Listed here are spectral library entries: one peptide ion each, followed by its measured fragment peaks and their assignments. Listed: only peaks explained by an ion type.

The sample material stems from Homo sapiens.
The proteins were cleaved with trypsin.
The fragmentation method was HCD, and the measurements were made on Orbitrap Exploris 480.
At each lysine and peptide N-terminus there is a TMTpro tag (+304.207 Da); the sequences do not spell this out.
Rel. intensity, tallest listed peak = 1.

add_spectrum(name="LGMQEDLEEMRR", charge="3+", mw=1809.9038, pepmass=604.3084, peakList=[(112.087, 0.191, "R-NH3 immonium"), (158.092, 0.151, "y1-NH3"), (175.119, 1.000, "y1"), (231.634, 0.209, "y3^2"), (305.215, 0.805, "tag ion"), (360.678, 0.154, "y5^2"), (390.304, 0.138, "a1"), (418.298, 0.244, "b1"), (445.235, 0.156, "y3-NH3"), (462.261, 0.134, "y3"), (475.320, 0.163, "b2"), (720.348, 0.812, "y5"), (833.434, 0.093, "y6"), (930.443, 0.157, "y7-H2O")])
Confidence in the match: 99%

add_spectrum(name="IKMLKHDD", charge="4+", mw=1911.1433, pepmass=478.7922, peakList=[(110.071, 1.000, "H immonium"), (253.093, 0.117, "internal HD"), (305.215, 0.326, "tag ion"), (386.131, 0.143, "y3"), (390.304, 0.040, "a1"), (418.299, 0.087, "b1"), (425.804, 0.177, "b2^2"), (491.324, 0.111, "b3^2"), (509.681, 0.079, "b5^3"), (547.865, 0.056, "b4^2"), (818.433, 0.033, "y4")])
Confidence in the match: 99%

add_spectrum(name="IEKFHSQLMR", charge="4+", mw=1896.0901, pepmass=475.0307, peakList=[(110.071, 1.000, "H immonium"), (112.087, 0.039, "R-NH3 immonium"), (120.081, 0.351, "F immonium"), (158.093, 0.052, "y1-NH3"), (175.119, 0.238, "y1"), (216.098, 0.131, "internal SQ"), (225.098, 0.032, "internal HS"), (289.133, 0.078, "y2-NH3"), (305.215, 0.180, "tag ion"), (306.160, 0.059, "y2"), (329.182, 0.051, "internal SQL"), (377.195, 0.028, "y6-H2O^2"), (386.200, 0.040, "y6^2"), (390.304, 0.046, "a1"), (402.217, 0.038, "y3-NH3"), (418.298, 0.157, "b1"), (419.243, 0.073, "y3"), (490.325, 0.228, "b3^2"), (530.275, 0.042, "y4-NH3"), (547.302, 0.097, "y4"), (547.341, 0.089, "b2"), (562.352, 0.037, "internal EK"), (563.859, 0.139, "b4^2"), (616.324, 0.030, "y5-H2O"), (617.311, 0.026, "y5-NH3"), (634.334, 0.426, "y5"), (753.383, 0.030, "y6-H2O"), (771.393, 0.161, "y6"), (918.461, 0.086, "y7")])
Confidence in the match: 99%

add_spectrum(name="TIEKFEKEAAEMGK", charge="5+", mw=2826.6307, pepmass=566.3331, peakList=[(120.081, 0.576, "F immonium"), (143.082, 0.056, "internal AA"), (201.087, 0.108, "internal EA"), (305.215, 0.385, "tag ion"), (406.262, 0.193, "b1"), (451.320, 0.311, "y1"), (508.341, 1.000, "y2"), (519.346, 0.198, "b2"), (540.849, 0.645, "b4^2"), (544.342, 0.059, "internal EK-H2O"), (562.351, 0.180, "internal EK"), (597.039, 0.262, "b7^3"), (614.384, 0.141, "b5^2"), (639.382, 0.280, "y3"), (640.053, 0.169, "b8^3"), (648.390, 0.093, "b3"), (663.732, 0.119, "b9^3"), (687.412, 0.105, "b10^3"), (691.392, 0.057, "internal EKE"), (730.426, 0.058, "b11^3"), (730.759, 0.117, "b11^3 isotope"), (750.415, 0.058, "y4-H2O"), (768.422, 0.063, "y4")])
Confidence in the match: 99%

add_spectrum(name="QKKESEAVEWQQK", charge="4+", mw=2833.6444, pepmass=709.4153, peakList=[(159.092, 0.600, "W immonium"), (305.215, 0.594, "tag ion"), (433.273, 0.129, "b1"), (451.320, 1.000, "y1"), (548.336, 0.156, "b6^3"), (562.351, 0.258, "y2-NH3"), (572.015, 0.322, "b7^3"), (579.378, 0.560, "y2"), (648.052, 0.141, "b9^3"), (690.411, 0.263, "y3-NH3"), (707.436, 0.197, "y3"), (857.522, 0.129, "b7^2"), (893.514, 0.202, "y4"), (971.575, 0.149, "b9^2")])
Confidence in the match: 99%